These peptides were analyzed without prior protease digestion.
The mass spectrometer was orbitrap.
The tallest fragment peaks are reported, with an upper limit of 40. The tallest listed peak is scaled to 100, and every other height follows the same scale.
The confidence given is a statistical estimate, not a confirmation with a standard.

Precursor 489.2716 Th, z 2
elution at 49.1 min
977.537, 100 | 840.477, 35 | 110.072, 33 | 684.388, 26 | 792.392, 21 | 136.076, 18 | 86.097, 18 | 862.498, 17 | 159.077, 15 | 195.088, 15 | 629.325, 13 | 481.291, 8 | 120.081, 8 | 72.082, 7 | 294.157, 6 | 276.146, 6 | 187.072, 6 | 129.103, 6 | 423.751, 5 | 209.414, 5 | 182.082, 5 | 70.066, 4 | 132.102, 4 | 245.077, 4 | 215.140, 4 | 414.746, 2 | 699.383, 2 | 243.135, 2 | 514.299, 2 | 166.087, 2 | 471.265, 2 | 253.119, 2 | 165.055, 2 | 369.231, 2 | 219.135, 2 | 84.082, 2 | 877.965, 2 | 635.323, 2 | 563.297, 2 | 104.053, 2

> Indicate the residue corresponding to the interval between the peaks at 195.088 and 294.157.
The gap comes to 99.069. The residue that fits is valine (V), residue mass 99.068.

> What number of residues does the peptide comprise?
It contains 9 residues.

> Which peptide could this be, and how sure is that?
HGVPRPLAM
ID confidence: 95%

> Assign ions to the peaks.
y(6) 684.388
y(8) +GV 840.477
b(2) +HG 195.088
b(3) +V 294.157
b(8) 2+ 414.746
b(3)-H2O 276.146
prec 977.537
imm. P 70.066
imm. V 72.082
imm. L/I 86.097
imm. M 104.053
imm. H 110.072